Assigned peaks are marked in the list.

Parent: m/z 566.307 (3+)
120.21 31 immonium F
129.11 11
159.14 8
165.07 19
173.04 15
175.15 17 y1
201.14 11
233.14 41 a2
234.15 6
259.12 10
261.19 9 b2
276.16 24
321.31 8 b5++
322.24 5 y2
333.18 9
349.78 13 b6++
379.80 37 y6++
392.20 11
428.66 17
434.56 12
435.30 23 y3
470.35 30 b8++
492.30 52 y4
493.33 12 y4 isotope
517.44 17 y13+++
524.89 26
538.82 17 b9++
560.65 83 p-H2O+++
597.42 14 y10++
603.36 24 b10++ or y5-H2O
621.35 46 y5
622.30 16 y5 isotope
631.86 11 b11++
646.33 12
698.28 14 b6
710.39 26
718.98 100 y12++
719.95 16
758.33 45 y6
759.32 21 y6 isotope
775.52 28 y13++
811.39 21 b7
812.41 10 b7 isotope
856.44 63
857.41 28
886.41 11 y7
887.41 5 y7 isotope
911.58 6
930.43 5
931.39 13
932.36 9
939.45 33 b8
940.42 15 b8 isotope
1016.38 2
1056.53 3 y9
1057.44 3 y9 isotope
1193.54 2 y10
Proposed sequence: FISRHGLQHEGIFR - almost certain, 99%
Mods: none
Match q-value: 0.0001
Protein match: SLIT-ROBO Rho GTPase-activating protein 2 (Srgap2, Q91Z67)
Location: 514-527
Order taken from the database: S3-R4

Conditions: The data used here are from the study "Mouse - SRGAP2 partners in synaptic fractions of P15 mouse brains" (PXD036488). Organism of origin: Mus musculus. The sample: strain: Swiss; material: brain synaptic membrane fraction; time: postnatal day 15; extract: co-immunoprecipitation, on-bead tryptic digest. Cleavage enzyme: trypsin. Recorded with HCD fragmentation (instrument: Orbitrap Fusion). Fragment m/z values are accurate only to about 0.5.